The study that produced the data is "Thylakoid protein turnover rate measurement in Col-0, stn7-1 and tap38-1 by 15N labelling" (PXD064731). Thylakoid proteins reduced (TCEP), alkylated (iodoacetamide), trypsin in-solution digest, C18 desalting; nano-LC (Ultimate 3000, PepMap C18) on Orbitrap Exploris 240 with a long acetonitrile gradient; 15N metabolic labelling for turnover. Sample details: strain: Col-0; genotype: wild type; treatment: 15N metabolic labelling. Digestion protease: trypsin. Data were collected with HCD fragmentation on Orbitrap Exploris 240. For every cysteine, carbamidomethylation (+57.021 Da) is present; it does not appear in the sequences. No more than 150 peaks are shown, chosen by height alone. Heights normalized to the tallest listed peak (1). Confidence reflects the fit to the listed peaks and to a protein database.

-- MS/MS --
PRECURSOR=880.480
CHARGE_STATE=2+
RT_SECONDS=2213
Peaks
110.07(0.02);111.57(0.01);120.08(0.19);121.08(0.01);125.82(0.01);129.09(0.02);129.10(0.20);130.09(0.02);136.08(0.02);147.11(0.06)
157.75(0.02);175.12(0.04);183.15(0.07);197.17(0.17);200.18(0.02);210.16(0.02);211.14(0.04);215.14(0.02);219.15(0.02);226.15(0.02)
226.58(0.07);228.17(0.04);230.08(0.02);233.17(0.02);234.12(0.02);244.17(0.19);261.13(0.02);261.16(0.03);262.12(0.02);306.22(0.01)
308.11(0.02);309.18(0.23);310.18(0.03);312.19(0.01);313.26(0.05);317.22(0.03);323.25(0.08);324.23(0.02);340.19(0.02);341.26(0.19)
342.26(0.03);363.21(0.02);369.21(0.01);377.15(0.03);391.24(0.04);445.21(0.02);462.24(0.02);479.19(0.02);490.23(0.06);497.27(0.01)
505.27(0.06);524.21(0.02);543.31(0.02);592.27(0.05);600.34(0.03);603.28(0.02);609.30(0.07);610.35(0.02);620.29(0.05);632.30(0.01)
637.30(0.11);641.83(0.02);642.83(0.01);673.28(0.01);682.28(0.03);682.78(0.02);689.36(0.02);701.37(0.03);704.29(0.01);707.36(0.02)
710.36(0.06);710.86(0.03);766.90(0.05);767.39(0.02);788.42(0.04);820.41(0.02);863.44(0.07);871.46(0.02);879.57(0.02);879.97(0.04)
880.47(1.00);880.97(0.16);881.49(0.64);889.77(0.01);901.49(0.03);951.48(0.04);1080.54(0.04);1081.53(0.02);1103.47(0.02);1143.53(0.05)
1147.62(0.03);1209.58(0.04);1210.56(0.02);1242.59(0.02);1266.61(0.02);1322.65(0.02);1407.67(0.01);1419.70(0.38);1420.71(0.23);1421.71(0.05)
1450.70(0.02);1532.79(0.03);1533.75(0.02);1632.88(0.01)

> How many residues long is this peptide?
The peptide has 16 residues.

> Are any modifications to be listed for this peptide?
No, nothing to report.

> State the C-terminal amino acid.
K = lysine.

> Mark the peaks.
y1 +K (147.11), y3 +GL (317.22), y5 +PE (543.31), y6 +G (600.34), y7 +T (701.37), y8 +S (788.42), y9 +Y (951.48), y10 +E (1080.54), y11 +E (1209.58), y12 +L (1322.65), y13 +P (1419.70), y13++ (710.36), y14 +I (1532.79), y14++ (766.90), b2 +KV (228.17), b3 +I (341.26), y1-H2O (129.10), y1-NH3 (130.09), b2-H2O (210.16), b2-NH3 (211.14), b3-H2O (323.25), b3-NH3 (324.23), a2 (200.18), a3 (313.26), prec-H2O++ (871.46), internal-PLE (340.19), internal-PLEEY (632.30), immonium Y (136.08), b3 iso1 (342.26), y13++ iso1 (710.86), y13 iso1 (1420.71), y13 iso2 (1421.71)

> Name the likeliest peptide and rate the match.
KVIPLEEYSTGPEGLK (very strong)

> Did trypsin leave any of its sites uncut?
Number missed: 1, directly after K1.

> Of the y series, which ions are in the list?
y1, y3, y5, y6, y7, y8, y9, y10, y11, y12, y13 and y14.